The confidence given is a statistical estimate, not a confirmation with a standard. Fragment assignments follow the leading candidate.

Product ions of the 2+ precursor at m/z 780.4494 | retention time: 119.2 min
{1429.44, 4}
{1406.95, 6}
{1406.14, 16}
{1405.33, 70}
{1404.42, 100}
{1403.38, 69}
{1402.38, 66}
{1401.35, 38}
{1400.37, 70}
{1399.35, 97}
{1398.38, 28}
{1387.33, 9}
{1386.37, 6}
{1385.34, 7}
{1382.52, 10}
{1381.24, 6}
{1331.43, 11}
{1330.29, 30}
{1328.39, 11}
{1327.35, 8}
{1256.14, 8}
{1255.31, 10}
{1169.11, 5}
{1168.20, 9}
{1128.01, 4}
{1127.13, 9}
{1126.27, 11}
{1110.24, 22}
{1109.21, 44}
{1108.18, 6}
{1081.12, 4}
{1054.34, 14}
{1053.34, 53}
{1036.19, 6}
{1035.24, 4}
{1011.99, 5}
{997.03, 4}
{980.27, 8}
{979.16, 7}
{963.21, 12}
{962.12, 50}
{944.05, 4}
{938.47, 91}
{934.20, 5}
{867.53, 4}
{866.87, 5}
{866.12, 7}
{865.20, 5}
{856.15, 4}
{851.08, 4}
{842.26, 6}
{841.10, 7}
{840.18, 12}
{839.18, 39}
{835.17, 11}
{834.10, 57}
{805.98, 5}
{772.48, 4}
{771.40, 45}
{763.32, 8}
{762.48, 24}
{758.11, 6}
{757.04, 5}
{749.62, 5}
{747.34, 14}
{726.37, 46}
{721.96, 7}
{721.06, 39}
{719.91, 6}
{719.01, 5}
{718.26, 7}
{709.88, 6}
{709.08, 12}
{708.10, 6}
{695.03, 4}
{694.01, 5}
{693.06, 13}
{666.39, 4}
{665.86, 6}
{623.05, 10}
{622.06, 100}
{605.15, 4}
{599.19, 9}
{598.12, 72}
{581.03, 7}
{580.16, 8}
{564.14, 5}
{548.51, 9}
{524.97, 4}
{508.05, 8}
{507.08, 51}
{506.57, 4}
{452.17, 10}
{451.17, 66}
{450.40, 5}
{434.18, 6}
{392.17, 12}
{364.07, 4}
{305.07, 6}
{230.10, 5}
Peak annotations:
m/z 451.17: y1
m/z 598.12: y2
m/z 726.37: y3
m/z 839.18: y4
m/z 938.47: y5
m/z 1053.34: y6
m/z 1168.20: y7
m/z 392.17: b1
m/z 507.08: b2
m/z 622.06: b3
m/z 721.06: b4
m/z 834.10: b5
m/z 962.12: b6
m/z 1109.21: b7
m/z 580.16: y2-H2O
m/z 708.10: y3-H2O
m/z 709.08: y3-NH3
m/z 364.07: a1
m/z 693.06: a4
m/z 771.40: precursor-H2O++
m/z 452.17: y1 M+1
m/z 508.05: b2 M+1
m/z 599.19: y2 M+1
m/z 623.05: b3 M+1
m/z 709.88: y3-NH3 M+1
m/z 721.96: b4 M+1
m/z 835.17: b5 M+1
m/z 840.18: y4 M+1
m/z 963.21: b6 M+1
m/z 1054.34: y6 M+1
m/z 1110.24: b7 M+1
m/z 1169.11: y7 M+1
Candidates: {"[TMTpro]-SDDVLQFK[TMTpro]": "very high"}
Modified residues: a TMTpro tag on the N-terminus and a TMTpro tag on K8; Share of listed intensity explained: 50%; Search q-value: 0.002; Specificity: one end was not made by the enzyme

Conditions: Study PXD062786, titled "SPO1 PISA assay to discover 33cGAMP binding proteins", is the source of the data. Sample origin: Bacillus phage SPO1. The study asks which proteins in Bacillus phage SPO1-infected cell lysate bind the bacterial immune signal 3′3′-cGAMP, as part of discovering the anti-CBASS protein Acb4. Lysates were incubated with buffer, 3′3′-cGAMP or 3′3′-cGG, heated across a temperature gradient, and the soluble proteins were compared by TMT-multiplexed proteome integral solubility alteration (PISA) proteomics. Conditions of this sample: material: phage-infected cell lysate; extract: soluble protein after heat treatment (PISA); multiplexed conditions: buffer control, 3′3′-cGAMP 200 µM, 3′3′-cGG 200 µM; heat gradient 48–58 °C. Proteolytic enzyme: trypsin. The instrument was Orbitrap Eclipse, and the fragmentation method was CID. Fragments were measured at unit resolution, so match them within 0.5 m/z.